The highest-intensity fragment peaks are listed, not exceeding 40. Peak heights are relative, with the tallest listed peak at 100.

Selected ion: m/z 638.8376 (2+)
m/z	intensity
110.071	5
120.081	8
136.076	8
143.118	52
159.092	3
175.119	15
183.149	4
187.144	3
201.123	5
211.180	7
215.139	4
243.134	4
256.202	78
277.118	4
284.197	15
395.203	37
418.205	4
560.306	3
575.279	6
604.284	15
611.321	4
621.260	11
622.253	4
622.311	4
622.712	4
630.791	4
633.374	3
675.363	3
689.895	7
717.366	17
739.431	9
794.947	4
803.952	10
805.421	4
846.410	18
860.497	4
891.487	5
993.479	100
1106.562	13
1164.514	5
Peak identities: y1 (175.12), y3 (418.21), y4 (604.28), y5 (717.37), y6 (846.41), y7 (993.48), y8 (1106.56), b2 (284.20), b4 (560.31), a1 (143.12), a2 (256.20), int. EL-28 (215.14), int. EL (243.13), int. FE (277.12), imm(F) (120.08), imm(W) (159.09)
Top candidate: [Carbamidomethyl]-LIFELWQDR, probability 0.85
Modifications: carbamidomethylation on the N-terminus; Calculated mass: 1275.6612 Da; Cleavages seen: 7 of 8; Protein match: 2-phosphoxylose phosphatase 1 (PXYLP1, Q8TE99); Protein positions: 403-411; Protein's organism: Homo sapiens; Stretches of unproven order: Q7-D8

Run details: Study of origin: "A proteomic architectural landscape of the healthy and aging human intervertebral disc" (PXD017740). Organism: Homo sapiens. Experimental condition: material: intervertebral disc; extract: 4M guanidine hydrochloride extract, tryptic peptides; fraction: high pH reversed-phase fraction 2. The digest was prepared with trypsin. Setup: Orbitrap Fusion Lumos, HCD.